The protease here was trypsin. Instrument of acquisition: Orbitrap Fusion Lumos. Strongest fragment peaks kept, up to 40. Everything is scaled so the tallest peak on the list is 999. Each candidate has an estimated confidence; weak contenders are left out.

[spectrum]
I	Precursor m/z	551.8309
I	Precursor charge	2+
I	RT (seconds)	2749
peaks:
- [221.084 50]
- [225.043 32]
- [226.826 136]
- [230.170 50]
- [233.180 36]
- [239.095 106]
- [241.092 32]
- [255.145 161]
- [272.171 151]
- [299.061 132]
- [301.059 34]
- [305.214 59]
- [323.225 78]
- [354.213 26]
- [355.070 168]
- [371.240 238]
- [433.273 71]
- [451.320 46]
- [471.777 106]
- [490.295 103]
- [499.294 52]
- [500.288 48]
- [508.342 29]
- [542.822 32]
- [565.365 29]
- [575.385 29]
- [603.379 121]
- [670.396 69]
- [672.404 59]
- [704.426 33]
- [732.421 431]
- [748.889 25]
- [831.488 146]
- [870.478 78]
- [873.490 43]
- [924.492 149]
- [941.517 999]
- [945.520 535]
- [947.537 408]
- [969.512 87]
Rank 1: [TMTpro]-QGIEVPR, probability 98%
Mods: a TMTpro tag on the N-terminus; Mass error: +0.5 ppm; Neutral mass: 1101.647 Da; Order taken from the database: P6-R7
What each peak is: y2-NH3 255.145 | y2 272.171 | whole tag 305.214 | y3-NH3 354.213 | y3 371.240 | b1 433.273 | b2 490.295 | y4 500.288 | precursor-H2O^2 542.822 | a3 575.385 | b3 603.379 | y6 670.396 | a4 704.426 | b4 732.421 | b5 831.488